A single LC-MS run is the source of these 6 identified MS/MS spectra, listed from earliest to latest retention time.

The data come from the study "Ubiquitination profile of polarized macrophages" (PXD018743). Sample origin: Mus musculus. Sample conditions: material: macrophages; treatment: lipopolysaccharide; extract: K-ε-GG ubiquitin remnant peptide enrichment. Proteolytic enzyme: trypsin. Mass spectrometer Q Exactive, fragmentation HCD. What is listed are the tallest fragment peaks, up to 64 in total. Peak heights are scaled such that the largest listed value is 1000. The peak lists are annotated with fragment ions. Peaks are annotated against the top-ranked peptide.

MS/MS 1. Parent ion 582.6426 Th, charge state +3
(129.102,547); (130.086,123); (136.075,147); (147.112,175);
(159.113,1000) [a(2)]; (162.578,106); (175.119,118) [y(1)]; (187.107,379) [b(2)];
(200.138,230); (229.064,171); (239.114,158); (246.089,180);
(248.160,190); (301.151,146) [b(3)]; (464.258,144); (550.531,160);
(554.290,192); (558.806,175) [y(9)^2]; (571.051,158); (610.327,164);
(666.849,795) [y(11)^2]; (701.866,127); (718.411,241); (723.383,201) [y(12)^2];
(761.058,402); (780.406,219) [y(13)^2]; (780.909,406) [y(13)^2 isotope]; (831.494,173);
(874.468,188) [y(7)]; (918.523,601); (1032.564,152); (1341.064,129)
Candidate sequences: {"SVNISENKDAK[GG]LASR": "85%"}
Theoretical neutral mass: 1744.9068 Da
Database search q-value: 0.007
From protein: Trafficking protein particle complex 8 (Trappc8, A0A286YCX6)

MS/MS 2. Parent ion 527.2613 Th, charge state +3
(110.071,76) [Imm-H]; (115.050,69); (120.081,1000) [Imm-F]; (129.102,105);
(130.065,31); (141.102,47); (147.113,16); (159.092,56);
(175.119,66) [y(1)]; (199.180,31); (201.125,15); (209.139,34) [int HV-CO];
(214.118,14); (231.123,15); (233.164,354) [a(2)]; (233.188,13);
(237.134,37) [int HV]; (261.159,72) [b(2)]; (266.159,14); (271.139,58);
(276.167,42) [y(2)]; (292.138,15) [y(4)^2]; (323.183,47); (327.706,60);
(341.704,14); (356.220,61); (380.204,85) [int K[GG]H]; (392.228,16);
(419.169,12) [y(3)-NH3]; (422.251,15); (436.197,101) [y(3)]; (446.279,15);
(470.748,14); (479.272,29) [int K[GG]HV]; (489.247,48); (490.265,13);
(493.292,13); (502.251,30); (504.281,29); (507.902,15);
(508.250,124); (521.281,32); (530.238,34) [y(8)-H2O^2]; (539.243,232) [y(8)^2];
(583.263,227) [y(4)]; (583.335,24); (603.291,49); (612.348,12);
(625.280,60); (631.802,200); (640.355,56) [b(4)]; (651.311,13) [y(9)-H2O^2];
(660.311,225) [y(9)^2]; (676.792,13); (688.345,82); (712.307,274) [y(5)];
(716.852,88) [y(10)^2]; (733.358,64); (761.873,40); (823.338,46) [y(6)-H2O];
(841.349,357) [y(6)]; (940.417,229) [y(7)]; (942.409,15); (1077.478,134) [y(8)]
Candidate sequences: {"FLK[GG]HVEEFC[Carbamidomethyl]TR": "99%"}
Theoretical neutral mass: 1578.7613 Da
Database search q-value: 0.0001
From protein: E3 ubiquitin-protein ligase RNF213 (Rnf213, E9Q555)

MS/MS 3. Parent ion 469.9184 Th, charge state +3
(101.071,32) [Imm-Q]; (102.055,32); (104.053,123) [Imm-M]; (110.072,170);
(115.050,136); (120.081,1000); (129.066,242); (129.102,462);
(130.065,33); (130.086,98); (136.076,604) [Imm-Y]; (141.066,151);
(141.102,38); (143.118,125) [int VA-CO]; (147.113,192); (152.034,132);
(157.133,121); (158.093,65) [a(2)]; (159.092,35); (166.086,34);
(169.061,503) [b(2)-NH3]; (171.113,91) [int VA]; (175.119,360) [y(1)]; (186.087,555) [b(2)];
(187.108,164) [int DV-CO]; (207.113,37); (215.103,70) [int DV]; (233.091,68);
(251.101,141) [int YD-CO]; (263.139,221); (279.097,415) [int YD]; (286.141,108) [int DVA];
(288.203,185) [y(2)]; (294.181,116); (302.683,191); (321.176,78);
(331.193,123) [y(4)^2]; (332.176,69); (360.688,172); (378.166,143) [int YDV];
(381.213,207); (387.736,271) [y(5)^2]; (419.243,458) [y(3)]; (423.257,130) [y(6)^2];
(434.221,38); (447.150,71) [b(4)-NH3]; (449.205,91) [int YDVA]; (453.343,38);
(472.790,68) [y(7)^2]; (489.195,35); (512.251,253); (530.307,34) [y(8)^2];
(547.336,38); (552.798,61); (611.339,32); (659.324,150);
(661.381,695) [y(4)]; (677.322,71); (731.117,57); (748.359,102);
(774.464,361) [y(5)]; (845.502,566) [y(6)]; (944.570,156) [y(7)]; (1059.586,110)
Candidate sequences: {"GQYDVAIK[GG]MIR": "99%"}
Theoretical neutral mass: 1406.7340 Da
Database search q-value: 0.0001
From protein: Tyrosine-protein kinase BTK (Btk, P35991)

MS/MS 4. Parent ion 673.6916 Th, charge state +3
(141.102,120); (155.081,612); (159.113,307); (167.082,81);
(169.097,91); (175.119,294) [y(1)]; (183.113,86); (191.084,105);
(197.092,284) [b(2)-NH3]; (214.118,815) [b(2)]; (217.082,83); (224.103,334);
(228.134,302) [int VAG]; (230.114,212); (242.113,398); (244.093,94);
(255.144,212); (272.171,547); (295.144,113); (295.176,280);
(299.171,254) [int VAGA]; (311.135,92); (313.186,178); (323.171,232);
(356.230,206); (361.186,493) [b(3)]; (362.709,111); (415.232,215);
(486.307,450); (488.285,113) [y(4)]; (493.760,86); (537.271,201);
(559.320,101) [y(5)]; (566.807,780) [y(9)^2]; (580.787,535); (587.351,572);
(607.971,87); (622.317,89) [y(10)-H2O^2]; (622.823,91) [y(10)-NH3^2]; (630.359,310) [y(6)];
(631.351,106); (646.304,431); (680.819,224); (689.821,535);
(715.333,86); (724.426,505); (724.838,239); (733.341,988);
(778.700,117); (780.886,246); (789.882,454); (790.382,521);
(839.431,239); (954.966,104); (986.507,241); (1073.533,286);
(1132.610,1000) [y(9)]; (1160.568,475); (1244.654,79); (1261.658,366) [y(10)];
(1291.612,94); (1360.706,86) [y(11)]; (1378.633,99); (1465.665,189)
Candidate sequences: {"VNFVAGAVEPYK[GG]AAALER": "99%"}
Theoretical neutral mass: 2018.0585 Da
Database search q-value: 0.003
From protein: V-type proton ATPase subunit a (Tcirg1, Q91W06)

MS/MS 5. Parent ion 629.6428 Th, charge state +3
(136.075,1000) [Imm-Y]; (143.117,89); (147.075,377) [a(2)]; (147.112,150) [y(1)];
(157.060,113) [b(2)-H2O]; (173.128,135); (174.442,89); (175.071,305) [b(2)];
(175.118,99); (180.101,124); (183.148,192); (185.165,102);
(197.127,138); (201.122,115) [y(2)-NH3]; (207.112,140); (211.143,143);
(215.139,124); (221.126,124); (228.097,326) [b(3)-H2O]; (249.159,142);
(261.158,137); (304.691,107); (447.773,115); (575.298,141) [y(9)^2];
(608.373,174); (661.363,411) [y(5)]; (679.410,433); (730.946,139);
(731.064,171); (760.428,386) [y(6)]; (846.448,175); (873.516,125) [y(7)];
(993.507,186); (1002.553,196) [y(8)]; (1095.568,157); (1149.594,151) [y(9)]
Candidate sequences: {"SSAYESLM[Oxidation]EIVK[GG]NSAK": "90%"}
Theoretical neutral mass: 1885.9091 Da
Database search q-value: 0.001
From protein: Importin subunit beta-1 (Kpnb1, P70168)

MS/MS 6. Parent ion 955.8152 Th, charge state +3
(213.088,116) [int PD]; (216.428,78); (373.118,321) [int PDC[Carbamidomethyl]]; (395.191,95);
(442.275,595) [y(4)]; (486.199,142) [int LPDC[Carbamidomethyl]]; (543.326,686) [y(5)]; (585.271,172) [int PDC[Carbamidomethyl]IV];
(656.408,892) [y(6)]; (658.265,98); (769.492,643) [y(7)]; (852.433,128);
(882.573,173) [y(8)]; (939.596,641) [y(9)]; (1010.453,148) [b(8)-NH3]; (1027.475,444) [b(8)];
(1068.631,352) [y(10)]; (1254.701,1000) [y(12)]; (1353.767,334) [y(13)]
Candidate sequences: {"DENGK[GG]QQLPDC[Carbamidomethyl]IVGEEGLILTPLGR": "90%"}
Theoretical neutral mass: 2864.4338 Da
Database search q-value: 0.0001
From protein: Sphingomyelin phosphodiesterase 4 (Smpd4, Q6ZPR5)